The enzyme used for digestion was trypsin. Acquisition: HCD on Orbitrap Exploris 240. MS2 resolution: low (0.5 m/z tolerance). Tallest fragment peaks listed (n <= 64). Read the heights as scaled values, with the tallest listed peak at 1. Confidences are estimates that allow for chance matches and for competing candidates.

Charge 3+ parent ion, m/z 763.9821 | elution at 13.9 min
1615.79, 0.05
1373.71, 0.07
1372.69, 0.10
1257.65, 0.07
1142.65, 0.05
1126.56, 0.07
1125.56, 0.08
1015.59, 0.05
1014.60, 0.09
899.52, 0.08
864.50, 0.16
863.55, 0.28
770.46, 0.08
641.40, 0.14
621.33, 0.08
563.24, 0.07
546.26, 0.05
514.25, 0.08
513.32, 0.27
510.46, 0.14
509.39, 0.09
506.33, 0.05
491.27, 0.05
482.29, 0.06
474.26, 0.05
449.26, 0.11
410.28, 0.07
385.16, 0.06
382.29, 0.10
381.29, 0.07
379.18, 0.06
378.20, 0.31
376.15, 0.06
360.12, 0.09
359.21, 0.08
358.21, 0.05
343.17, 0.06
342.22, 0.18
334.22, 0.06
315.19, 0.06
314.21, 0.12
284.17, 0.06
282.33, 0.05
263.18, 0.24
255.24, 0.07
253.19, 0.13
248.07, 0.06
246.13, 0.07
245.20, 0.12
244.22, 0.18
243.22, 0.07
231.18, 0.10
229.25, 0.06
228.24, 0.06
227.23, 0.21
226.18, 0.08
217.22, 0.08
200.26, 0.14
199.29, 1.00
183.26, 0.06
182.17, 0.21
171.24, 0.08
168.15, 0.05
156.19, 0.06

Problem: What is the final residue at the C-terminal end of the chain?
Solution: L/I = leucine or isoleucine.

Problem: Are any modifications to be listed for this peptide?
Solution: Yes. On the peptide: oxidation on M4.

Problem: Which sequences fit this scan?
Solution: IIDM(ox)DANEDDQDEEKHDEL
Assignment confidence: 0.99

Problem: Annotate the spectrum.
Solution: 199.29 -> a2+, 227.23 -> b2+, 243.22 -> y2-H2O+, 244.22 -> y2-NH3+, 314.21 -> a3+, 342.22 -> b3+, 358.21 -> y3-H2O+, 376.15 -> y3+, 513.32 -> y4+, 514.25 -> y4+ 13C, 641.40 -> y5+, 770.46 -> y6+, 899.52 -> y7+, 1014.60 -> y8+, 1125.56 -> y9-NH3+, 1126.56 -> y9-NH3+ 13C, 1142.65 -> y9+, 1257.65 -> y10+, 1372.69 -> y11+, 1373.71 -> y11+ 13C, 1615.79 -> y13+

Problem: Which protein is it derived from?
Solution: Heat shock protein 83 (412150, A0A7M7R608), residues 780 to 798.